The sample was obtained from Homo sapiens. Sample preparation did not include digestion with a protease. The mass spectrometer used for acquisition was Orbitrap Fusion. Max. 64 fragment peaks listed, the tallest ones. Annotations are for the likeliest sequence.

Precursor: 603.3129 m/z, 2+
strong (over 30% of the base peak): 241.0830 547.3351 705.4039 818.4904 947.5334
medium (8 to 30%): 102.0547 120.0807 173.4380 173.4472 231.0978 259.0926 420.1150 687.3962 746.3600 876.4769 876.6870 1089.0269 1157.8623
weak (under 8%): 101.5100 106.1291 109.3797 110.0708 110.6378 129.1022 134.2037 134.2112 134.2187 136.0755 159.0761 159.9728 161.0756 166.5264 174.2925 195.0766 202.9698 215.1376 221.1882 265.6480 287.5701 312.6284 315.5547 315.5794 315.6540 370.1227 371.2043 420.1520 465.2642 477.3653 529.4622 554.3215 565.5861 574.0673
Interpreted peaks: 102.0547 a1; 120.0807 immonium F; 159.0761 int. GT; 231.0978 a2; 241.0830 b2-H2O; 259.0926 b2; 370.1227 b3-H2O; 465.2642 y8-H2O++; 547.3351 y4; 687.3962 y6-H2O; 705.4039 y6; 818.4904 y7; 947.5334 y8
Possible peptides:
1) EEEIGTPRKF	90%
Mods: none; Chemical formula: C53H84N14O18; Monoisotopic mass: 1204.6088 Da; Matched intensity: 59%; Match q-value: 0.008; Protein match: Retinoblastoma-like protein 1 (RBL1, P28749); Location: 327-336; Neutral mass: 1204.611 Da; Stretches of unproven order: G5-T6, P7-F10